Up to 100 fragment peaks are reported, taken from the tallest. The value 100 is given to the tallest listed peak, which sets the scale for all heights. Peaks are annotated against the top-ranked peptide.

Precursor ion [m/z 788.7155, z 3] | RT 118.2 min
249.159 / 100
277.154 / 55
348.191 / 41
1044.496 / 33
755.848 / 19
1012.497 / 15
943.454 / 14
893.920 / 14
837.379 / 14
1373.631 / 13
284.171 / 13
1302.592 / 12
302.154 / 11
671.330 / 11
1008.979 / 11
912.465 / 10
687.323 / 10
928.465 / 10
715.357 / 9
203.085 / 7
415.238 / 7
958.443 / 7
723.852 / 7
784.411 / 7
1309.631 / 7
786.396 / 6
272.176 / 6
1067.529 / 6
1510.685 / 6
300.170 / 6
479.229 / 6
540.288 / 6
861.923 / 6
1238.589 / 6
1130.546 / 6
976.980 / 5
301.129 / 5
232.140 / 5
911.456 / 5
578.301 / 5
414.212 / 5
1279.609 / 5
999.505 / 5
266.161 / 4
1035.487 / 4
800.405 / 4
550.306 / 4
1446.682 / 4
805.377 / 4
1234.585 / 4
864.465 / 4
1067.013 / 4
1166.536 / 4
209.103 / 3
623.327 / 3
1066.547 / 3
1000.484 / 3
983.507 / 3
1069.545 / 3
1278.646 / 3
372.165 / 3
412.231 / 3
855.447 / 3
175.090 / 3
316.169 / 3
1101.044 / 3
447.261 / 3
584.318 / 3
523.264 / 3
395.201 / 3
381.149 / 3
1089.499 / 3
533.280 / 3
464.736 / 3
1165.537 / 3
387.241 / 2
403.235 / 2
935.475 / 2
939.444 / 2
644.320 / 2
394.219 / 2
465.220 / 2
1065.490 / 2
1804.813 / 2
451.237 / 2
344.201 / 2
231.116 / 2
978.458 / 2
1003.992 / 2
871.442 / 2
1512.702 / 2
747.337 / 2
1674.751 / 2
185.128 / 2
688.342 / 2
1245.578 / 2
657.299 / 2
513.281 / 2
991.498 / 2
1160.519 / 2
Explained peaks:
m/z 175.090: int. AM-CO
m/z 185.128: int. LA
m/z 203.085: int. AM
m/z 209.103: int. HA
m/z 231.116: int. MV
m/z 249.159: a2
m/z 266.161: y2-H2O
m/z 277.154: b2
m/z 284.171: y2
m/z 301.129: int. YH
m/z 302.154: int. AMV
m/z 316.169: int. LAM
m/z 344.201: int. MVL
m/z 348.191: b3
m/z 372.165: int. YHA
m/z 381.149: int. HAGD
m/z 394.219: y3-H2O
m/z 395.201: y3-NH3
m/z 412.231: y3
m/z 414.212: int. LYH
m/z 415.238: int. LAMV
m/z 451.237: a4
m/z 464.736: y8^2+
m/z 479.229: b4
m/z 513.281: int. VLYH
m/z 523.264: y4-NH3
m/z 540.288: y4
m/z 550.306: a5
m/z 578.301: b5
m/z 623.327: y5-CH4SO
m/z 687.323: y5
m/z 723.852: y14-CH4SO^2+
m/z 755.848: y14^2+
m/z 800.405: y6
m/z 805.377: y15-CH4SO^2+
m/z 837.379: y15^2+
m/z 861.923: y16-CH4SO^2+
m/z 864.465: y8-CH4SO
m/z 871.442: y7
m/z 893.920: y16^2+
m/z 911.456: y17-CH4SO^2+
m/z 928.465: y8
m/z 943.454: y17^2+
m/z 976.980: y18-CH4SO^2+
m/z 991.498: b8
m/z 999.505: y9
m/z 1008.979: y18^2+
m/z 1012.497: y19-CH4SO^2+
m/z 1035.487: y19-H2O^2+
m/z 1044.496: y19^2+
m/z 1066.547: y10-CH4SO
m/z 1101.044: y20^2+
m/z 1130.546: y10
m/z 1234.585: b11
m/z 1238.589: y12-CH4SO
m/z 1245.578: y11
m/z 1302.592: y12
m/z 1309.631: y13-CH4SO
m/z 1373.631: y13
m/z 1446.682: y14-CH4SO
m/z 1510.685: y14
Proposed peptides:
* YLAMVLYHAGDMAGAIM(ox)QQHK, 70%
* YLAMVLYHAGDM(ox)AGAIMQQHK, 25%
Precursor neutral mass: 2363.125 Da

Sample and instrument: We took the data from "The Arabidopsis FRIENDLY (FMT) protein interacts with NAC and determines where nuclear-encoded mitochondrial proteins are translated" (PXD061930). The sample derives from Arabidopsis thaliana. Protein digestion was performed with trypsin. The mass spectrometer used for acquisition was Q Exactive Plus.